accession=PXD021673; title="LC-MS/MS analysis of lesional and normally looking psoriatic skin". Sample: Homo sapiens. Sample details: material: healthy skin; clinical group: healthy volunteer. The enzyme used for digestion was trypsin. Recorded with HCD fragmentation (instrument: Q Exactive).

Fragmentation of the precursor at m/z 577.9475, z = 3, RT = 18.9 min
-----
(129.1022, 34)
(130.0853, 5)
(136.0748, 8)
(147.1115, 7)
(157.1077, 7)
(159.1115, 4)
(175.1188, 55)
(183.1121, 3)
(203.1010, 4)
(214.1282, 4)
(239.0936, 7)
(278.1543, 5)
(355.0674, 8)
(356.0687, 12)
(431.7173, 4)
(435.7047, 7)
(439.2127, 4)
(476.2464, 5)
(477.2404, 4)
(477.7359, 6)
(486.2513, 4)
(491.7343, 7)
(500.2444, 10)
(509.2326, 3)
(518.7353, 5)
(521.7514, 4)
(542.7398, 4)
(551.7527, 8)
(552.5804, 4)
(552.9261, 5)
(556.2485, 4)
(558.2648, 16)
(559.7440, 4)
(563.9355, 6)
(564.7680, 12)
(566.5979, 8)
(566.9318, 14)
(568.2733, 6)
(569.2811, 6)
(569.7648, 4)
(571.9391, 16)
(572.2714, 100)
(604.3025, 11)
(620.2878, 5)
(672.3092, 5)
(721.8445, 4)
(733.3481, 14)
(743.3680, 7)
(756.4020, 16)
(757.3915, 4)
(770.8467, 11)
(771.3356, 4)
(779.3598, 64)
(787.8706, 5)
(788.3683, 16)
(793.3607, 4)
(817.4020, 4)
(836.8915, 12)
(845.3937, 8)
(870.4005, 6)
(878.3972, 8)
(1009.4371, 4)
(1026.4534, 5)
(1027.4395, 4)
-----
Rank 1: RGGRQGSYHEQSVDR
Estimated confidence: very strong
Mods: none
Elemental formula: C69H110N28O25
Theoretical neutral mass: 1730.8197 Da
Mass error: +0.6 ppm
Bond coverage: 10 of 14
Species: Homo sapiens
Marked peaks:
immonium Y: 136.0748
y1-H2O: 157.1077
y1: 175.1188
b2: 214.1282
b5²⁺: 278.1543
b8²⁺: 431.7173
y7²⁺: 435.7047
y4: 476.2464
b9-NH3²⁺: 491.7343
b9²⁺: 500.2444
y9-H2O²⁺: 551.7527
b10-NH3²⁺: 556.2485
b10²⁺: 564.7680
p-H2O³⁺: 571.9391
p-NH3³⁺: 572.2714
y5: 604.3025
b11-NH3²⁺: 620.2878
b12²⁺: 672.3092
b13²⁺: 721.8445
y6: 733.3481
b14-NH3²⁺: 770.8467
b14²⁺: 779.3598
y14²⁺: 788.3683
b8-NH3: 845.3937
y7: 870.4005